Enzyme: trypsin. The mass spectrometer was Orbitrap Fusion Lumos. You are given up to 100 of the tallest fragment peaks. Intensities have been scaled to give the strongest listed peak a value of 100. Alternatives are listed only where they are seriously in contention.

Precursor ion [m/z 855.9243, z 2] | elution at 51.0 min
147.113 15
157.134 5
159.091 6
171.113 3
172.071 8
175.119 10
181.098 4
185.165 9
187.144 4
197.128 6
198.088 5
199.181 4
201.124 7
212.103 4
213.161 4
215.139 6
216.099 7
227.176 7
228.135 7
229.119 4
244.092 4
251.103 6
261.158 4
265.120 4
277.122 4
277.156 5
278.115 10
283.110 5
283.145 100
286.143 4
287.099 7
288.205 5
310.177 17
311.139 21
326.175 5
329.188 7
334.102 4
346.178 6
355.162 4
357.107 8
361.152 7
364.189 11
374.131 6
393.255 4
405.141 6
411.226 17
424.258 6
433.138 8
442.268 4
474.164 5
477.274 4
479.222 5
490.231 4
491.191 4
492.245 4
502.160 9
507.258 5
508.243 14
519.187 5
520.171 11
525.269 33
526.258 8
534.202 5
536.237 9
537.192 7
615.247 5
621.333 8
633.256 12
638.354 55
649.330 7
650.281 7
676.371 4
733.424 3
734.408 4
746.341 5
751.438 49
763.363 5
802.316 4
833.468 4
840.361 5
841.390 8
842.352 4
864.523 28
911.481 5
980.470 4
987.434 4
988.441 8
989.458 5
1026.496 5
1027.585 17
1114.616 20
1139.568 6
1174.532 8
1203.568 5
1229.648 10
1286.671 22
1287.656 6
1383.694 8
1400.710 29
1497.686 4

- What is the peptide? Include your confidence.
    FYNGDSYIILNTYK 0.99

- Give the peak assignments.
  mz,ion
147.113,y1
172.071,int(NG)
198.088,int(NT-H2O)
199.181,int(II-CO)
216.099,int(NT)
227.176,int(II)
228.135,int(LN)
251.103,int(SY)
265.120,int(TY)
277.156,int(YI)
278.115,int(YN)
283.145,a2
287.099,int(NGD)
310.177,y2
311.139,b2
346.178,int(SYI-H2O)
364.189,int(SYI)
374.131,int(NGDS)
411.226,y3
442.268,int(ILNT)
477.274,int(SYII)
492.245,int(LNTY)
507.258,y4-H2O
508.243,y4-NH3
525.269,y4
621.333,y5-NH3
638.354,y5
733.424,y6-H2O
734.408,y6-NH3
751.438,y6
864.523,y7
1027.585,y8
1114.616,y9
1229.648,y10
1286.671,y11
1383.694,y12-NH3
1400.710,y12

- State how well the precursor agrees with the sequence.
  The computed m/z is 855.9223; the error is therefore +2.3 ppm.

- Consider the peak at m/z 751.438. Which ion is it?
  m/z 751.438 = y6; the last 6 residues (ILNTYK), charge 1+.

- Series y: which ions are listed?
  y1, y2, y3, y4, y5, y6, y7, y8, y9, y10, y11 and y12.

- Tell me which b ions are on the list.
  b2.